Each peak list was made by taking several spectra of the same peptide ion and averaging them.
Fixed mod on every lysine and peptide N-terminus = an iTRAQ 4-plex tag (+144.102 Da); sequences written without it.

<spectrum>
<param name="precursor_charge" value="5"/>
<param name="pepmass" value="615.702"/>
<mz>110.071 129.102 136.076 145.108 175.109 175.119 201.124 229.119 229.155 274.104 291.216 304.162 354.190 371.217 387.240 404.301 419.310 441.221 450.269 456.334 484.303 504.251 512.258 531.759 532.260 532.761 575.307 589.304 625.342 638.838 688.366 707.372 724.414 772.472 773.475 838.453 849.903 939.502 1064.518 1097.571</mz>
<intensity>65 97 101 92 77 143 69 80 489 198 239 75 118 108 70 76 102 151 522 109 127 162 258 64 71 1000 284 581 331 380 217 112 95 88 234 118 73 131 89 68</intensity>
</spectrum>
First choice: HRGPDWNGIVVEENDDGTTNVLAHER
Est. probability: 99%
Molecular formula: C127[13C]3H200N41[15N]O45 | Theoretical neutral mass: 3073.4724 Da | Stretches of unproven order: H1-D5, W6-N7, E12-D16, G17-T18
Ion assignments: 175.12: y1 | 304.16: y2 | 441.22: y3 | 512.26: y4 | 625.34: y5 | 724.41: y6 | 838.45: y7 | 939.50: y8 | 1097.57: y10 | 707.37: b5 | 354.19: b5^2+ | 504.25: b7^2+ | 1064.52: b8 | 532.76: b8^2+ | 589.30: b9^2+ | 638.84: b10^2+ | 688.37: b11^2+ | 201.12: internal VE-28 | 229.12: internal VE | 274.10: internal DGT | 110.07: H immonium | 145.11: cleaved tag

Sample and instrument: The material is from Plasmodium falciparum. Peptide fragmentation: HCD.